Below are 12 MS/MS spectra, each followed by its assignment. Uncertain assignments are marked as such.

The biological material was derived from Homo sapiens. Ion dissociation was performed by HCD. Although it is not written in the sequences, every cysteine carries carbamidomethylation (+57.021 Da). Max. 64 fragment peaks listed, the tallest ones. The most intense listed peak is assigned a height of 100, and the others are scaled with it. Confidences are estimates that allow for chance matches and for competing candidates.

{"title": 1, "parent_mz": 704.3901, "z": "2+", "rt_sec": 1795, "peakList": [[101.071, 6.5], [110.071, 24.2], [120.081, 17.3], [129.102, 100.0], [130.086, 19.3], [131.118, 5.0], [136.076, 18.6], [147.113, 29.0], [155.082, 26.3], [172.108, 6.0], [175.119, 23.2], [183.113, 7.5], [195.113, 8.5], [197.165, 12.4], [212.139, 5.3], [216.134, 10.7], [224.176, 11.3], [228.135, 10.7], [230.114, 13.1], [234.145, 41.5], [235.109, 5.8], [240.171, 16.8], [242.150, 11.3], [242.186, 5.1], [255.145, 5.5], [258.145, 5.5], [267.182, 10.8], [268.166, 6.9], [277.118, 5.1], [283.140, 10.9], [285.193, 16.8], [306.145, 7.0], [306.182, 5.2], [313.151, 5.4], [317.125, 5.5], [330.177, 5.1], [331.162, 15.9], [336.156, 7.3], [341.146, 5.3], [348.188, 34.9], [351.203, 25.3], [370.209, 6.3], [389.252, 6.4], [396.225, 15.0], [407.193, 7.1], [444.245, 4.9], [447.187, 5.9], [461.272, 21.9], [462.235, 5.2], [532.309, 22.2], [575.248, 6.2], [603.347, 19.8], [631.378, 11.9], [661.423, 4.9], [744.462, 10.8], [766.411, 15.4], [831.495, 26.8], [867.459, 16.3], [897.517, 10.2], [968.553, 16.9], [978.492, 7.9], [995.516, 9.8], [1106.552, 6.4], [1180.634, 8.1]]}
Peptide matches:
- [Carbamyl]-KLQQTYAALNSK (prob. 99%)
What each peak is: 147.11 is y1 | 234.15 is y2 | 348.19 is y3 | 461.27 is y4 | 532.31 is y5 | 603.35 is y6 | 766.41 is y7 | 867.46 is y8 | 995.52 is y9 | 172.11 is b1 | 285.19 is b2 | 129.10 is y1-H2O | 130.09 is y1-NH3 | 216.13 is y2-H2O | 330.18 is y3-H2O | 331.16 is y3-NH3 | 444.25 is y4-NH3 | 978.49 is y9-NH3 | 1106.55 is y10-NH3 | 267.18 is b2-H2O | 268.17 is b2-NH3 | 396.23 is b3-NH3 | 228.14 is internal-LN | 230.11 is internal-QT | 235.11 is internal-YA | 242.15 is internal-LQ | 306.15 is internal-YAA | 336.16 is internal-TYA | 370.21 is internal-LQQ | 407.19 is internal-TYAA | 101.07 is imm Q | 136.08 is imm Y

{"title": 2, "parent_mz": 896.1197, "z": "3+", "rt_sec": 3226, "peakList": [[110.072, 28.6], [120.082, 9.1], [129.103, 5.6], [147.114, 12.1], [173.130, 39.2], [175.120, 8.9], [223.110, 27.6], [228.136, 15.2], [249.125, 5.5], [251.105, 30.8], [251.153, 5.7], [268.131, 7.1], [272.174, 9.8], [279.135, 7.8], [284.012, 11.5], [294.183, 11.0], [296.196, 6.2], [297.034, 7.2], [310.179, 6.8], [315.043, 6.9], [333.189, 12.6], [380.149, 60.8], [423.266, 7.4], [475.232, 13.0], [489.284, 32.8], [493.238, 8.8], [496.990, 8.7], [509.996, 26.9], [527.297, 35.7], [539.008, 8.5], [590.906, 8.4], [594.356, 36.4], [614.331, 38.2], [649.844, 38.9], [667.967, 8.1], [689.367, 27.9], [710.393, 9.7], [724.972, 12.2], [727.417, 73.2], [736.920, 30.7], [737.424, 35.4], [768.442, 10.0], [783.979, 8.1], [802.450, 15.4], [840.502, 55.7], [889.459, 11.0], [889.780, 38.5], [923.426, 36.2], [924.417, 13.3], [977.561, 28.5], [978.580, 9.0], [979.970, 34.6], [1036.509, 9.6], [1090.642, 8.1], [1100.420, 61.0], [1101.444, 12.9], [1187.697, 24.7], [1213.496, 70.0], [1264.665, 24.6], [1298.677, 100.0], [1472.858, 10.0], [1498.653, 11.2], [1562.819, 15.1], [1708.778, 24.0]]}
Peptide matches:
- AENEDREAGELPTSPLHLLSPGTPR (prob. 90%)
What each peak is: 175.12 is y1 | 272.17 is y2 | 527.30 is y5 | 614.33 is y6 | 727.42 is y7 | 840.50 is y8 | 977.56 is y9 | 489.28 is y9(2+) | 1090.64 is y10 | 1187.70 is y11 | 594.36 is y11(2+) | 736.92 is y14(2+) | 1101.44 is b10 | 710.39 is y7-NH3 | 110.07 is imm H | 737.42 is y14(2+) isotope

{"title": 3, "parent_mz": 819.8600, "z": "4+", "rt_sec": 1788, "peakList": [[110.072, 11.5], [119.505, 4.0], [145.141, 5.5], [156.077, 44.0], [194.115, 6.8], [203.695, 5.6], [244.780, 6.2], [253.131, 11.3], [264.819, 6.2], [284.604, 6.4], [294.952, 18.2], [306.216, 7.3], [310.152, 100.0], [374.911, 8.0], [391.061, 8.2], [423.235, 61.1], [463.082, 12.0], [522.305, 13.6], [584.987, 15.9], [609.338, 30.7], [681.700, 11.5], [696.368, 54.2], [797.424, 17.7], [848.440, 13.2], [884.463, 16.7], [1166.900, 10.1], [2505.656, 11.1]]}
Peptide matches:
- LYHSEEDTSQN[Deamidated]TATHETGTSSDSTSSVLGPH (prob. 40%)
- LYHSEEDTSQ[Deamidated]NTATHETGTSSDSTSSVLGPH (prob. 25%)
- LYHSEEDTSQNTATHETGTSSDSTSSVLGPH with an M+1 precursor (prob. 25%)
What each peak is (top candidate): 156.08 is y1 | 253.13 is y2 | 310.15 is y3 | 423.24 is y4 | 522.31 is y5 | 609.34 is y6 | 696.37 is y7 | 797.42 is y8 | 110.07 is imm H

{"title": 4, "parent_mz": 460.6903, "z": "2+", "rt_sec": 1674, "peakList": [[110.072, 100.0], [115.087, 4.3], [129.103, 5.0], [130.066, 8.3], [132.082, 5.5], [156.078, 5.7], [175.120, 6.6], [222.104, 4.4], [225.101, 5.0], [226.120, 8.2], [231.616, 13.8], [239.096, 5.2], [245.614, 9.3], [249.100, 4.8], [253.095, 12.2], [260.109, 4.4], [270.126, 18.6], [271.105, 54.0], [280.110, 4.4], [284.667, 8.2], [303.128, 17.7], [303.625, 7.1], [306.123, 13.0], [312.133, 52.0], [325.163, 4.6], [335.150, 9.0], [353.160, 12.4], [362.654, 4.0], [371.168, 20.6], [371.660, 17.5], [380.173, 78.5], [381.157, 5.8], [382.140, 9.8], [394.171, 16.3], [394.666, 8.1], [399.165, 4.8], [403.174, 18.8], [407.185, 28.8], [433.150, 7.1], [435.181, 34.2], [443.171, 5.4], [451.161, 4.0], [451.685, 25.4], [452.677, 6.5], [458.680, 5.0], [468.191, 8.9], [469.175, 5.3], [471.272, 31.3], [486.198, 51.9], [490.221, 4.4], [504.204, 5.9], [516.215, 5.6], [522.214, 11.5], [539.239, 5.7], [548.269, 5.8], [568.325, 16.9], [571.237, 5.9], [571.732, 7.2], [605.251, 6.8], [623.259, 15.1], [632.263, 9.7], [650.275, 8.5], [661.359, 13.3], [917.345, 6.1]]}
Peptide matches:
- [Gln->pyro-Glu]-QWHSQHD (prob. 99%)
What each peak is: 271.11 is y2 | 399.17 is y3 | 486.20 is y4 | 623.26 is y5 | 312.13 is y5(2+) | 435.18 is b3 | 522.21 is b4 | 650.28 is b5 | 394.17 is b6(2+) | 253.10 is y2-H2O | 381.16 is y3-H2O | 382.14 is y3-NH3 | 468.19 is y4-H2O | 469.18 is y4-NH3 | 605.25 is y5-H2O | 303.13 is y5-H2O(2+) | 280.11 is b2-H2O | 504.20 is b4-H2O | 632.26 is b5-H2O | 270.13 is a2 | 407.19 is a3 | 451.69 is parent-H2O(2+) | 225.10 is internal-HS | 335.15 is internal-HSQ-H2O | 353.16 is internal-HSQ | 490.22 is internal-HSQH | 539.24 is internal-WHSQ | 110.07 is imm H

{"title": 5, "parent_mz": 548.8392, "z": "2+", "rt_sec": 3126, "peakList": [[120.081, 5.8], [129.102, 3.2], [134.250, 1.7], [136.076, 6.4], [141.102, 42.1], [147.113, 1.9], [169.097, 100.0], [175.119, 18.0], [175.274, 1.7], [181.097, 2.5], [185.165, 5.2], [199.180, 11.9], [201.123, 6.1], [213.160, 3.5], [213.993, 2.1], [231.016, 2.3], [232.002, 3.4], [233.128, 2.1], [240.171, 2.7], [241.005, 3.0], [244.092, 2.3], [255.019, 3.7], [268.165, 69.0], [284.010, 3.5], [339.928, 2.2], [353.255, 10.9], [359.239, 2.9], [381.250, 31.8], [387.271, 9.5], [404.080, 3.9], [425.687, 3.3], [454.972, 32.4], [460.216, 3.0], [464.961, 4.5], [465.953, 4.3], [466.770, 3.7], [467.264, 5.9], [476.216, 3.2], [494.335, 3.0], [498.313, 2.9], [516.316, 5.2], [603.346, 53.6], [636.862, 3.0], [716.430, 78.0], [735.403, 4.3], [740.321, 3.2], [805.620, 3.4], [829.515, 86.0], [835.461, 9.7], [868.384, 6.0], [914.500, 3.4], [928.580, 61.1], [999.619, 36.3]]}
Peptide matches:
- PAVLISEVLR (prob. 99%)
What each peak is: 175.12 is y1 | 387.27 is y3 | 516.32 is y4 | 603.35 is y5 | 716.43 is y6 | 829.52 is y7 | 928.58 is y8 | 999.62 is y9 | 169.10 is b2 | 268.17 is b3 | 381.25 is b4 | 494.34 is b5 | 141.10 is a2 | 240.17 is a3 | 353.26 is a4 | 185.17 is internal-VL-CO | 201.12 is internal-IS | 213.16 is internal-VL

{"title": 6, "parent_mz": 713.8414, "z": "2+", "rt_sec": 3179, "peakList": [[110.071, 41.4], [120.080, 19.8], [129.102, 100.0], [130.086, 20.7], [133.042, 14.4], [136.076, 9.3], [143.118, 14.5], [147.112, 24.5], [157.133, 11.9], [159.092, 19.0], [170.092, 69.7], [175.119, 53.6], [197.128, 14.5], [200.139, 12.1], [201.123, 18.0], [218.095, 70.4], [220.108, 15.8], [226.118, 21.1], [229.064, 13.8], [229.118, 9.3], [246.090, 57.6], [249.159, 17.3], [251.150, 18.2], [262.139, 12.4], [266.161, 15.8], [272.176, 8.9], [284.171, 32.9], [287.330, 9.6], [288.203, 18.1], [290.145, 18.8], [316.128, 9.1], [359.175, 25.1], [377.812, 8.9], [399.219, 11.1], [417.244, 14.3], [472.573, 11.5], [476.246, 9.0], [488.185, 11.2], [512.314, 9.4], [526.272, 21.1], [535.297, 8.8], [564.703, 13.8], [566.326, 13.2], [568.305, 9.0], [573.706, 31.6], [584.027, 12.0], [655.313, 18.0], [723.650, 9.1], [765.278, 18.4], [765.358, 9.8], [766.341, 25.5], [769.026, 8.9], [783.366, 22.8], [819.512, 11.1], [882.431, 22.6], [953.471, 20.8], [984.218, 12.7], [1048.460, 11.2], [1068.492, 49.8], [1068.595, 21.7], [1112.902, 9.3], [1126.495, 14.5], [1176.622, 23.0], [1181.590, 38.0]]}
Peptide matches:
- NMLDAVQENQHK (prob. 99%)
What each peak is: 147.11 is y1 | 284.17 is y2 | 526.27 is y4 | 655.31 is y5 | 783.37 is y6 | 882.43 is y7 | 953.47 is y8 | 1068.49 is y9 | 1181.59 is y10 | 246.09 is b2 | 359.18 is b3 | 129.10 is y1-H2O | 130.09 is y1-NH3 | 266.16 is y2-H2O | 765.36 is y6-H2O | 766.34 is y6-NH3 | 229.06 is b2-NH3 | 1126.50 is b10-NH3 | 218.10 is a2 | 110.07 is imm H

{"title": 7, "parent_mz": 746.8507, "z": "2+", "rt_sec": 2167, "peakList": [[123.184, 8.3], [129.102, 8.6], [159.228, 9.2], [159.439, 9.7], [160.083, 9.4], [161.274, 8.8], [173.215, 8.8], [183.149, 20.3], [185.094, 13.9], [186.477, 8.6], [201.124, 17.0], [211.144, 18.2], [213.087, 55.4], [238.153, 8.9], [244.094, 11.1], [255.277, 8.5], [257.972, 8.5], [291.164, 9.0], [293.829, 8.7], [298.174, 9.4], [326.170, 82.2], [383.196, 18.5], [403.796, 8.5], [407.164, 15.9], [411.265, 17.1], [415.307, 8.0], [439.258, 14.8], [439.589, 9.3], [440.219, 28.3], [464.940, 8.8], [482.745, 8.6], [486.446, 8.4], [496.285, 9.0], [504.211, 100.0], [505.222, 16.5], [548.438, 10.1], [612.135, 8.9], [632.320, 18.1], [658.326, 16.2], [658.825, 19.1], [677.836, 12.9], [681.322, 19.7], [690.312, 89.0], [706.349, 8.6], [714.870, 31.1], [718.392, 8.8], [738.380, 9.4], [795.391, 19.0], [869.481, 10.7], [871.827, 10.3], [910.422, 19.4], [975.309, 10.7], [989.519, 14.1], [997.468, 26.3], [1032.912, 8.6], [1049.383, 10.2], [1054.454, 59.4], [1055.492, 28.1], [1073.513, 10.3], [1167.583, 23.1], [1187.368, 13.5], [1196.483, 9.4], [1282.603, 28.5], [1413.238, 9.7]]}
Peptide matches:
- LPDLGSDYKPPM[Oxidation]SG (prob. 99%)
What each peak is: 407.16 is y4 | 504.21 is y5 | 632.32 is y6 | 1054.45 is y10 | 690.31 is y13(2+) | 211.14 is b2 | 326.17 is b3 | 439.26 is b4 | 496.29 is b5 | 440.22 is y5-CH4SO | 183.15 is a2 | 298.17 is a3 | 411.27 is a4 | 383.20 is internal-PDLG

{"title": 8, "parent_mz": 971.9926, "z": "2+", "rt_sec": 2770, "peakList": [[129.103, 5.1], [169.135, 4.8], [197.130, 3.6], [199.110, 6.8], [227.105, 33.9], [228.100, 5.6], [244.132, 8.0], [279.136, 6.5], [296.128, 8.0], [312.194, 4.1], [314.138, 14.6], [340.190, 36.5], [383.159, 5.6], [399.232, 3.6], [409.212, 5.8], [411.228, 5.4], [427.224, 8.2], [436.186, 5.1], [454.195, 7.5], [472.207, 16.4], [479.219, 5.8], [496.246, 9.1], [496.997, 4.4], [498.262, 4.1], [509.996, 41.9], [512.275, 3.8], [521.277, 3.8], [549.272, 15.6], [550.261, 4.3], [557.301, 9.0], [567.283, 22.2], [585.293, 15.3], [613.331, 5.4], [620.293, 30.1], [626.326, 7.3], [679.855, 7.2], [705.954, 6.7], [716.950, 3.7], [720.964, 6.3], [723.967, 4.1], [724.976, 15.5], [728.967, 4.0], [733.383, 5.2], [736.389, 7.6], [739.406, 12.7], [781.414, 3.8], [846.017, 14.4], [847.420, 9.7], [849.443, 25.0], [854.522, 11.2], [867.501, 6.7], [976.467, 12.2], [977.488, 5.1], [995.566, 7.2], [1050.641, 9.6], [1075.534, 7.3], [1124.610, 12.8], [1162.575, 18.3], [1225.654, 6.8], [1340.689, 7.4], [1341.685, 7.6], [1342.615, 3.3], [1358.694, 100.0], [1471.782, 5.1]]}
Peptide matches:
- ASSPELPVSVENIKQETD (prob. 99%)
What each peak is: 620.29 is y5 | 733.38 is y6 | 847.42 is y7 | 976.47 is y8 | 1075.53 is y9 | 1162.58 is y10 | 1358.69 is y12 | 679.86 is y12(2+) | 1471.78 is y13 | 736.39 is y13(2+) | 849.44 is y15(2+) | 472.21 is b5 | 585.29 is b6 | 781.41 is b8 | 1340.69 is y12-H2O | 1341.69 is y12-NH3 | 228.10 is b3-H2O | 454.20 is b5-H2O | 567.28 is b6-H2O | 557.30 is a6 | 169.14 is internal-PV-CO | 197.13 is internal-PV | 199.11 is internal-PE-CO | 227.11 is internal-PE | 296.13 is internal-SPE-H2O | 314.14 is internal-SPE | 340.19 is internal-PEL | 427.22 is internal-SPEL | 512.28 is internal-PVSVE

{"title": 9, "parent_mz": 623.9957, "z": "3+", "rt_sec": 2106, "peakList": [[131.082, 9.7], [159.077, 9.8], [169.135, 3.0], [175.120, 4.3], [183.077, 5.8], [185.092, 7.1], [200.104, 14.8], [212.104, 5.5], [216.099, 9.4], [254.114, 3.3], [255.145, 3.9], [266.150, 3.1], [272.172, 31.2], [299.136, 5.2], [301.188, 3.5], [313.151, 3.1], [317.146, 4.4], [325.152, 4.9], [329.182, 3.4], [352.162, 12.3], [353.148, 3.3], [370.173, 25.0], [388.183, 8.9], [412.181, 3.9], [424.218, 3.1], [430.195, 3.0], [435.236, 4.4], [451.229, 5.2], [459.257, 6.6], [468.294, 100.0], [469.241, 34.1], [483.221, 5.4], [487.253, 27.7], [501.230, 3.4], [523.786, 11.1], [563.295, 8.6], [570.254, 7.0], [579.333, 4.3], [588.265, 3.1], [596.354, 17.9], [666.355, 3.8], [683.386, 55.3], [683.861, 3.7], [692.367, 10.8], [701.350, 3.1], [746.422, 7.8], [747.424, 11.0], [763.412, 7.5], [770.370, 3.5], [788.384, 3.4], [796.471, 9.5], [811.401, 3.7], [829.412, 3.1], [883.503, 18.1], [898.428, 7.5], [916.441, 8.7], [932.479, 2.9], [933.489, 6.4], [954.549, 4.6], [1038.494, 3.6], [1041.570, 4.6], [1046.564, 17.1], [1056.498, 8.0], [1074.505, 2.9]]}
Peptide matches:
- SAGTAVPSSASASLSQPVPR (prob. 99%)
What each peak is: 175.12 is y1 | 272.17 is y2 | 468.29 is y4 | 596.35 is y5 | 683.39 is y6 | 796.47 is y7 | 883.50 is y8 | 1041.57 is y10 | 692.37 is y14(2+) | 159.08 is b2 | 216.10 is b3 | 317.15 is b4 | 388.18 is b5 | 487.25 is b6 | 829.41 is b10 | 916.44 is b11 | 1074.51 is b13 | 255.15 is y2-NH3 | 579.33 is y5-NH3 | 666.36 is y6-NH3 | 299.14 is b4-H2O | 370.17 is b5-H2O | 469.24 is b6-H2O | 811.40 is b10-H2O | 898.43 is b11-H2O | 1056.50 is b13-H2O | 131.08 is a2 | 459.26 is a6 | 185.09 is internal-PS | 313.15 is internal-SQP | 329.18 is internal-LSQ | 430.20 is internal-PSSAS | 501.23 is internal-PSSASA

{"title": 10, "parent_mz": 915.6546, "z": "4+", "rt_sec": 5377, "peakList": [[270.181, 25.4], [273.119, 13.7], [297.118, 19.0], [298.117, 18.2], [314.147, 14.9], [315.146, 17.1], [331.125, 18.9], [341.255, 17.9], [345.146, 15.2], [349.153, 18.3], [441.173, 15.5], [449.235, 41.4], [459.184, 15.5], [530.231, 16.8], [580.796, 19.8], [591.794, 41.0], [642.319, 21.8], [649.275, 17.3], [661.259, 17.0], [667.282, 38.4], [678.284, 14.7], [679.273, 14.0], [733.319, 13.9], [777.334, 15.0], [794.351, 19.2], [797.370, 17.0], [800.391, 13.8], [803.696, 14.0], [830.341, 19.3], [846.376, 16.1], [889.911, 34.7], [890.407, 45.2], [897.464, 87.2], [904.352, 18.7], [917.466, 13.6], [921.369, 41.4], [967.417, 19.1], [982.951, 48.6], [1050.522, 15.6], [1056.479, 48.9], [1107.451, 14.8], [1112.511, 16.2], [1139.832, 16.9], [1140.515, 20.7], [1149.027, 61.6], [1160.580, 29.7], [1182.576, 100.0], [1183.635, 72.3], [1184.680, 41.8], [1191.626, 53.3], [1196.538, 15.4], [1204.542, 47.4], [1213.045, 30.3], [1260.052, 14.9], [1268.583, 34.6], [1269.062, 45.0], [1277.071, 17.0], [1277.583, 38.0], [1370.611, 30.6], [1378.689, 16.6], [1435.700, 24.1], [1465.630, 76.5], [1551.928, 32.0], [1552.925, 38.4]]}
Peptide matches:
- N[Deamidated]QSQGYNQWQQGQFWGQKPWSQHYHQGYY (prob. 80%)
- NQ[Deamidated]SQGYNQWQQGQFWGQKPWSQHYHQGYY (prob. 15%)
What each peak is (top candidate): 345.15 is y2 | 530.23 is y4 | 667.28 is y5 | 830.34 is y6 | 967.42 is y7 | 1465.63 is y11 | 733.32 is y11(2+) | 797.37 is y12(2+) | 889.91 is y14(2+) | 982.95 is y15(2+) | 1056.48 is y16(2+) | 1149.03 is y18(2+) | 1213.05 is y19(2+) | 1277.07 is y20(2+) | 331.13 is b3 | 459.18 is b4 | 679.27 is b6 | 921.37 is b8 | 1107.45 is b9 | 1140.52 is y18-NH3(2+) | 1204.54 is y19-NH3(2+) | 1268.58 is y20-NH3(2+) | 441.17 is b4-H2O | 661.26 is b6-H2O | 904.35 is b8-NH3 | 273.12 is internal-SQG | 314.15 is internal-QQG | 349.15 is internal-QGY | 890.41 is y14(2+) isotope | 1277.58 is y20(2+) isotope

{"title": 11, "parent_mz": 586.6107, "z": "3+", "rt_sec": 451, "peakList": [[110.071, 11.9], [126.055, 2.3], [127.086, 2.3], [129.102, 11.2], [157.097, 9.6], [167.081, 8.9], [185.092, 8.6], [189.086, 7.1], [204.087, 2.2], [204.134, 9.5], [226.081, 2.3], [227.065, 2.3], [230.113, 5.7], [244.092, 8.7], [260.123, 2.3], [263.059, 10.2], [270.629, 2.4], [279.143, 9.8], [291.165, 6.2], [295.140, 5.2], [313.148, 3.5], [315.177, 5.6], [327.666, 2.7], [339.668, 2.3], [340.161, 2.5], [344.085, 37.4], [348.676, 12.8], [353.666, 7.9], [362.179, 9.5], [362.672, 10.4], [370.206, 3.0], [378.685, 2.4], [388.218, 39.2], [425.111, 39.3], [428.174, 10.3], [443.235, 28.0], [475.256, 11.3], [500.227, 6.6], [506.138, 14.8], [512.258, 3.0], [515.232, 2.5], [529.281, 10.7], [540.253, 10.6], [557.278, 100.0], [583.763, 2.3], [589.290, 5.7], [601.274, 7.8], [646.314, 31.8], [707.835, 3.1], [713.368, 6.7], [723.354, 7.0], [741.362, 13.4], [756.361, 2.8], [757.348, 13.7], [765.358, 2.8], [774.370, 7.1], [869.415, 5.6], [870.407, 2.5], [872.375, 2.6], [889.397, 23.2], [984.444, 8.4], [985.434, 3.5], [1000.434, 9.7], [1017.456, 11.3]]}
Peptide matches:
- RGTQNPSQDQGNSPSGK (prob. 99%)
What each peak is: 204.13 is y2 | 291.17 is y3 | 388.22 is y4 | 589.29 is y6 | 646.31 is y7 | 774.37 is y8 | 889.40 is y9 | 1017.46 is y10 | 601.27 is y12(2+) | 315.18 is b3 | 443.24 is b4 | 557.28 is b5 | 279.14 is b5(2+) | 327.67 is b6(2+) | 741.36 is b7 | 869.42 is b8 | 984.44 is b9 | 129.10 is y1-H2O | 370.21 is y4-H2O | 756.36 is y8-H2O | 757.35 is y8-NH3 | 378.69 is y8-H2O(2+) | 872.38 is y9-NH3 | 1000.43 is y10-NH3 | 500.23 is y10-H2O(2+) | 540.25 is b5-NH3 | 270.63 is b5-NH3(2+) | 723.35 is b7-H2O | 362.18 is b7-H2O(2+) | 362.67 is b7-NH3(2+) | 529.28 is a5 | 713.37 is a7 | 157.10 is internal-PS-CO | 167.08 is internal-PS-H2O | 185.09 is internal-PS | 230.11 is internal-TQ | 244.09 is internal-QD | 295.14 is internal-PSQ-H2O | 313.15 is internal-PSQ | 340.16 is internal-QNP | 428.17 is internal-PSQD

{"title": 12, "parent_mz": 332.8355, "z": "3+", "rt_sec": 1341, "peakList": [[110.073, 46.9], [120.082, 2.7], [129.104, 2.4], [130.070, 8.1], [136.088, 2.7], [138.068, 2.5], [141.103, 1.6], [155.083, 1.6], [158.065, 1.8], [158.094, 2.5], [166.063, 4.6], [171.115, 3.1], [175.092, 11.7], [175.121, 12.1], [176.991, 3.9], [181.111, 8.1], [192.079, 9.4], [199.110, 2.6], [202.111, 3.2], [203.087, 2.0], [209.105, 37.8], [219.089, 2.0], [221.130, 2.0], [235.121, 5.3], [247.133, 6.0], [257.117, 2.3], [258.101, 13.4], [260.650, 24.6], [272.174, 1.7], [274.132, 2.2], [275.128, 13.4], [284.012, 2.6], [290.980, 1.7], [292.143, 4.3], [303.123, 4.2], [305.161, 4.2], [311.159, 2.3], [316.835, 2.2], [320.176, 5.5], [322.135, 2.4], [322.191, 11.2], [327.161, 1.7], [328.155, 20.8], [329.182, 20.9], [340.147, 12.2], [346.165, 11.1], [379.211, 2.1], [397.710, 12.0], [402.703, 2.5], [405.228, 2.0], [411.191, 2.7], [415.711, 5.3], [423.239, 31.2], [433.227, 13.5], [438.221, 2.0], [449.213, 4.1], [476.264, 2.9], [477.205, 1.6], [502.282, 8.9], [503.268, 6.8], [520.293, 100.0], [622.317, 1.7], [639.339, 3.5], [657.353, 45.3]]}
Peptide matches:
- MAHHPTFR (prob. 99%)
What each peak is: 175.12 is y1 | 322.19 is y2 | 423.24 is y3 | 520.29 is y4 | 260.65 is y4(2+) | 657.35 is y5 | 329.18 is y5(2+) | 397.71 is y6(2+) | 433.23 is y7(2+) | 203.09 is b2 | 340.15 is b3 | 477.21 is b4 | 158.09 is y1-NH3 | 305.16 is y2-NH3 | 405.23 is y3-H2O | 502.28 is y4-H2O | 503.27 is y4-NH3 | 639.34 is y5-H2O | 320.18 is y5-H2O(2+) | 322.14 is b3-H2O | 175.09 is a2 | 449.21 is a4 | 327.16 is parent-NH3(3+) | 171.12 is internal-PT-CO | 181.11 is internal-AH-CO | 199.11 is internal-PT | 209.11 is internal-AH | 235.12 is internal-HP | 247.13 is internal-HH-CO | 275.13 is internal-HH | 346.17 is internal-AHH | 110.07 is imm H | 120.08 is imm F